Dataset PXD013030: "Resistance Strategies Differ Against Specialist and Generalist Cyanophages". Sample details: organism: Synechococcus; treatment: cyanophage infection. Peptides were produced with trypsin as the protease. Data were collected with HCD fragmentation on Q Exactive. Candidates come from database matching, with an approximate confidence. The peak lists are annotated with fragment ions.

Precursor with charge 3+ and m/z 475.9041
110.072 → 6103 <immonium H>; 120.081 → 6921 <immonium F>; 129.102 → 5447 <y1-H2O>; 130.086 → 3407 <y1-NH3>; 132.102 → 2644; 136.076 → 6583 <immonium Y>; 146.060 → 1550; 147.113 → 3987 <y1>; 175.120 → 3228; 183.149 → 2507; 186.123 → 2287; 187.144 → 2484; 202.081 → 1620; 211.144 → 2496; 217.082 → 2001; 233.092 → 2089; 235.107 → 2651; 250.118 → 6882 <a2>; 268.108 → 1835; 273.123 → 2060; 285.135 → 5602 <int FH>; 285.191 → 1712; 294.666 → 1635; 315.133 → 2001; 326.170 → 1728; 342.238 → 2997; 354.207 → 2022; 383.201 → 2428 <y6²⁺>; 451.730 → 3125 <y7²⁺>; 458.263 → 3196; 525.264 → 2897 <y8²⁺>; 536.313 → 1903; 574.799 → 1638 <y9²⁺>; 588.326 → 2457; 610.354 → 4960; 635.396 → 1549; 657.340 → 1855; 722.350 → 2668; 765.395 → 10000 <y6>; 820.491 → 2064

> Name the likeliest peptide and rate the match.
NYVFHPYQMVK
Posterior probability: 0.99

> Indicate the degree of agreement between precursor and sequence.
The calculated m/z comes out at 475.9043, for an error of -0.4 ppm.

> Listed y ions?
y1, y6, y7, y8 and y9.